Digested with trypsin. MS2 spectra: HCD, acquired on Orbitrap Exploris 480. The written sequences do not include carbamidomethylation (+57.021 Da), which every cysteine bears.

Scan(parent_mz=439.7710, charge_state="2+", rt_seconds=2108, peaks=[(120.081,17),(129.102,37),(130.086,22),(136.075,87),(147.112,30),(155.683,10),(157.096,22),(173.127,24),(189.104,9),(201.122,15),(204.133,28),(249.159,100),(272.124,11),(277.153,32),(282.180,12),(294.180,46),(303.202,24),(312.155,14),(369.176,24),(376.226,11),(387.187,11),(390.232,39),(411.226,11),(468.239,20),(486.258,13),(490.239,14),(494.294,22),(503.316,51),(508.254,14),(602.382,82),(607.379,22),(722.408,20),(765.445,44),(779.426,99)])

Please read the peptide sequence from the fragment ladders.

At charge 2+, a precursor m/z of 439.7710 gives a neutral mass of 877.527 Da.

y ladder as read from the C-terminus, with water plus a proton (19.018) as the base:
y1 147.112: +128.094 = K
y2 204.133: +57.021 = G
y3 303.202: +99.069 = V
y4 390.232: +87.030 = S
y5 503.316: +113.084 = L/I
y6 602.382: +99.066 = V
y7 765.445: +163.063 = Y
How far from the last y ion to MH+? 113.09 = L/I

The matched sequence, IYVISVGK, has a theoretical mass of 877.527 Da. Caveat: nothing in these steps tells L from I.

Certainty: 99%
What each peak is:
  129.102 y1-H2O
  130.086 y1-NH3
  136.075 imm. Y
  147.112 y1
  157.096 VG internal
  173.127 IS-CO internal
  201.122 IS internal
  204.133 y2
  249.159 a2
  277.153 b2
  303.202 y3
  390.232 y4
  503.316 y5
  602.382 y6
  765.445 y7